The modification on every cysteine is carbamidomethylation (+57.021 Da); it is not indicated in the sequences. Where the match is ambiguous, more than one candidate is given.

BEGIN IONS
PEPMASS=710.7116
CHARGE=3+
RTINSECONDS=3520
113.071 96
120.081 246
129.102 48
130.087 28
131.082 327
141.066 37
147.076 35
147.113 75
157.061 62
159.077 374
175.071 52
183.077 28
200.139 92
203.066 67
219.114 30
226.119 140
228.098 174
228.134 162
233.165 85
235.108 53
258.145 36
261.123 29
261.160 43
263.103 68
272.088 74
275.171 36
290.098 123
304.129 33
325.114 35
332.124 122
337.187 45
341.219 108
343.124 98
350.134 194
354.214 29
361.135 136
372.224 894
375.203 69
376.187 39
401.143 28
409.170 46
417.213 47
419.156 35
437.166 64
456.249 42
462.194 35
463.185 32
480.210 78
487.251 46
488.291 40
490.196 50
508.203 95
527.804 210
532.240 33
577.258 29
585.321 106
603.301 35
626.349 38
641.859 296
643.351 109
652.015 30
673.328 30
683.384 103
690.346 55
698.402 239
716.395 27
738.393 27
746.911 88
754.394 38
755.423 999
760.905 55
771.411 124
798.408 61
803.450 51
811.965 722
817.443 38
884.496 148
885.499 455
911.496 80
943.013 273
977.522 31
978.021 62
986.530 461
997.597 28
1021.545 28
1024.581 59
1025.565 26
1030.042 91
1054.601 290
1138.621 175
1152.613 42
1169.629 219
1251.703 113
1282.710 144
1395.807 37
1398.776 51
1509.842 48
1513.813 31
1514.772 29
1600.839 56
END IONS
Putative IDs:
- ASSDFINLLDGLLQRDPQK	0.99
Mods: none
Molecular formula: C93H152N26O31
Monoisotopic mass: 2129.1117 Da
Error: +0.6 ppm
Share of listed intensity explained: 84%
Precursor neutral mass: 2129.113 Da
Labelled peaks: 120.081 [imm. F], 129.102 [y(1)-H2O], 130.087 [y(1)-NH3], 131.082 [a(2)], 141.066 [b(2)-H2O], 147.076 [SS-CO internal], 147.113 [y(1)], 157.061 [SS-H2O internal], 159.077 [b(2)], 175.071 [SS internal], 200.139 [IN-CO internal], 203.066 [SD internal], 226.119 [PQ internal], 228.098 [b(3)-H2O], 228.134 [IN internal], 233.165 [FI-CO internal], 235.108 [DF-CO internal], 258.145 [y(2)-NH3], 261.160 [FI internal], 263.103 [DF internal], 272.088 [SSD-H2O internal], 275.171 [y(2)], 290.098 [SSD internal], 332.124 [SDF-H2O internal], 341.219 [INL internal], 343.124 [b(4)-H2O], 350.134 [SDF internal], 354.214 [y(3)-H2O], 361.135 [b(4)], 372.224 [y(3)], 375.203 [FIN internal], 376.187 [DFI internal], 437.166 [SSDF internal], 456.249 [NLLD internal], 480.210 [a(5)], 487.251 [y(4)], 488.291 [FINL internal], 490.196 [b(5)-H2O], 508.203 [b(5)], 527.804 [y(9) 2+], 585.321 [y(10) 2+], 641.859 [y(11) 2+], 643.351 [y(5)], 698.402 [y(12) 2+], 746.911 [y(13)-NH3 2+], 755.423 [y(13) 2+], 771.411 [y(6)], 803.450 [y(14)-NH3 2+], 811.965 [y(14) 2+], 884.496 [y(7)], 885.499 [y(15) 2+], 943.013 [y(16) 2+], 977.522 [y(17)-H2O 2+], 978.021 [y(17)-NH3 2+], 986.530 [y(17) 2+], 1030.042 [y(18) 2+], 1054.601 [y(9)], 1169.629 [y(10)], 1282.710 [y(11)], 1395.807 [y(12)], 1509.842 [y(13)]

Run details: Conditions of this sample: run type: standard. Fragmentation: HCD. The peptides are synthetic standards.